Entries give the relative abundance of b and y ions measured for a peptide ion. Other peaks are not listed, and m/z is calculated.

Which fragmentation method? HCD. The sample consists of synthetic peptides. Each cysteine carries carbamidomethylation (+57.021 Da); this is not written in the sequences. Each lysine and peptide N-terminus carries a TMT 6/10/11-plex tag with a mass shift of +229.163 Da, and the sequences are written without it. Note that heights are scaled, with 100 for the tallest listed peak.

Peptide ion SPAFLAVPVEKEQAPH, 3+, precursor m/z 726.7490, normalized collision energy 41
156.077	78	y(1)+
253.130	63	y(2)+
317.202	43	b(1)+
324.167	5	y(3)+
452.225	1	y(4)+
485.292	45	b(3)+
632.361	100	b(4)+
745.445	44	b(5)+
799.490	2	b(11)++
816.482	45	b(6)+
864.011	3	b(12)++
915.550	12	b(7)+
928.040	3	b(13)++
938.526	2	y(6)+
1067.568	2	y(7)+
1111.671	1	b(9)+
1263.689	6	y(9)+

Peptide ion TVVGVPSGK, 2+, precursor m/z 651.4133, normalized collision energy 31
309.195	1	y(4)++
331.218	18	b(1)+
376.276	3	y(1)+
430.286	27	b(2)+
433.297	6	y(2)+
520.329	3	y(3)+
529.355	25	b(3)+
586.376	30	b(4)+
617.382	100	y(4)+
685.445	56	b(5)+
716.450	7	y(5)+
773.472	30	y(6)+
869.529	2	b(7)+
872.540	19	y(7)+
926.551	1	b(8)+
971.609	10	y(8)+

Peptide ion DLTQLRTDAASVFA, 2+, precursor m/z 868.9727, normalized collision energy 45
237.123	29	y(2)+
345.197	100	b(1)+
458.281	37	b(2)+
469.241	7	y(9)++
529.314	3	b(7)++
559.329	48	b(3)+
586.827	50	b(8)++
622.346	12	b(9)++
657.864	5	b(10)++
687.387	95	b(4)+
701.380	5	b(11)++
800.472	28	b(5)+
1172.647	6	b(8)+
1392.748	4	y(13)+

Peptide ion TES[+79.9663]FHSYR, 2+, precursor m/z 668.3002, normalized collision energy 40
175.119	100	y(1)+
331.218	26	b(1)+
338.182	25	y(2)+
425.214	25	y(3)+
456.197	3	b(5)++
460.260	38	b(2)+
562.273	20	y(4)+
709.342	25	y(5)+

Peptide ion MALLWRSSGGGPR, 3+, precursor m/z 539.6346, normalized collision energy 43
175.119	54	y(1)+
272.172	13	y(2)+
329.193	5	y(3)+
361.211	34	b(1)+
386.215	8	y(4)+
387.204	6	y(8)++
432.248	84	b(2)+
443.236	20	y(5)+
480.244	6	y(9)++
500.802	9	b(6)++
530.268	22	y(6)+
536.786	4	y(10)++
545.332	100	b(3)+
587.834	2	b(8)++
593.328	8	y(11)++
616.345	3	b(9)++
617.300	60	y(7)+
628.847	11	y(12)++
644.855	14	b(10)++
658.416	52	b(4)+
673.366	29	b(11)++
721.892	6	b(12)++
773.401	1	y(8)+
844.495	4	b(5)+
1185.649	2	y(11)+